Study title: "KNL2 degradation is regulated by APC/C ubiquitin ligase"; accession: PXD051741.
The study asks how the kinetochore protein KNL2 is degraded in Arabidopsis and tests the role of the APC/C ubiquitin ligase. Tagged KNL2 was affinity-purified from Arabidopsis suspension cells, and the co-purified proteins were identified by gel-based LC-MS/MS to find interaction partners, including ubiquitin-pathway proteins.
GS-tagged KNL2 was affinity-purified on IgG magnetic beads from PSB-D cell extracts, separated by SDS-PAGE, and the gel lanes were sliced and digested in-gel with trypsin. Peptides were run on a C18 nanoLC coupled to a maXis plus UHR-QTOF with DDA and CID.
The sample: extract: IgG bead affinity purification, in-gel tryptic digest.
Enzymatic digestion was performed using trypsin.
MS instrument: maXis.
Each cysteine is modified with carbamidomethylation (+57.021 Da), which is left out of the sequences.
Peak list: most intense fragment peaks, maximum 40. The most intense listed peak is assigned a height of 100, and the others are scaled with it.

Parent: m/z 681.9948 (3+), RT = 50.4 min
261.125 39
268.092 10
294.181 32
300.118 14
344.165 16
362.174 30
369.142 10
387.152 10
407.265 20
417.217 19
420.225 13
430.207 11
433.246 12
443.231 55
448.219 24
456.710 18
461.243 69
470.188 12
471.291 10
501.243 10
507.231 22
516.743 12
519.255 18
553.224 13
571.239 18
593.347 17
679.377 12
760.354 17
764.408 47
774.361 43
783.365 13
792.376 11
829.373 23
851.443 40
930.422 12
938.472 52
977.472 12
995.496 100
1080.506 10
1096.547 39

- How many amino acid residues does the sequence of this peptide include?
  19 amino acid residues.

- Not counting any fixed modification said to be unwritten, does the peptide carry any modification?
  Yes, it has oxidation on M2.

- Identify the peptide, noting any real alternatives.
    LM(+15.99)TVPSDSTTGSSGNWLFK	near certain

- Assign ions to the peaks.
  261.125 (b2), 294.181 (y2), 300.118 (internal PSD), 344.165 (b3-H2O), 362.174 (b3), 387.152 (internal PSDS), 407.265 (y3), 417.217 (y7-H2O++), 433.246 (a4), 443.231 (b4-H2O), 461.243 (b4), 593.347 (y4), 760.354 (b7), 764.408 (y6), 783.365 (y15-H2O++), 792.376 (y15++), 829.373 (b8-H2O), 851.443 (y7), 930.422 (b9-H2O), 938.472 (y8), 995.496 (y9), 1096.547 (y10)

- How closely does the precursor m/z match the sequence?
  From the calculated m/z, 681.9946, an error of +0.3 ppm follows.

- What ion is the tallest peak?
  The peak at m/z 995.496 is assigned to y9, which represents the last 9 residues (GSSGNWLFK), charge 1+.